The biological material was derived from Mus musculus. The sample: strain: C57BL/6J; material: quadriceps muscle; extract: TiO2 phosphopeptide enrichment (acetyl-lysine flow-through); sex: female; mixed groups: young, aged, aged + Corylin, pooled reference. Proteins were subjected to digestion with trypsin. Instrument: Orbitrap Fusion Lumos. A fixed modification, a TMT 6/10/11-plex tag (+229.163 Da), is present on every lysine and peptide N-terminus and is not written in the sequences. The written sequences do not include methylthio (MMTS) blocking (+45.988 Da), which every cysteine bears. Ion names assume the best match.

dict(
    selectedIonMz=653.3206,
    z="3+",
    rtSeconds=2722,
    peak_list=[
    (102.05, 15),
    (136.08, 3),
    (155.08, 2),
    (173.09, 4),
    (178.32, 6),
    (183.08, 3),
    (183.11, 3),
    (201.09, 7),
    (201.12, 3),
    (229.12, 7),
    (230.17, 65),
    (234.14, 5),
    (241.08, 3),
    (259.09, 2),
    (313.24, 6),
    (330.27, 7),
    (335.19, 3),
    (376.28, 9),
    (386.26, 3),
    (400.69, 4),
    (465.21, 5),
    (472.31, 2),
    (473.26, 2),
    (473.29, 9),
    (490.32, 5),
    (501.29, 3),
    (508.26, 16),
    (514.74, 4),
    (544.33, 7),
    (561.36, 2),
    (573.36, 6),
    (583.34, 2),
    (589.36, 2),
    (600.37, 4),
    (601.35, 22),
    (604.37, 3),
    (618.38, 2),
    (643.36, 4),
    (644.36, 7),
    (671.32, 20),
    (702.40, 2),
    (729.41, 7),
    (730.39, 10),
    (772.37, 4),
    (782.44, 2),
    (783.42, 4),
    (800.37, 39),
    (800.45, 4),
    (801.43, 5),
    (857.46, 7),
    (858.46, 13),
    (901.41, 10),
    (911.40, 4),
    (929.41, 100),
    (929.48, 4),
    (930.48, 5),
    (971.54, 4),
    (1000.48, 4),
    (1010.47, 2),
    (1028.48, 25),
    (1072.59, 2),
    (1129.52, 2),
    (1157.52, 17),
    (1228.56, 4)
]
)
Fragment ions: no ion series assigned
Sequence: unknown
Measured neutral mass: 1956.940 Da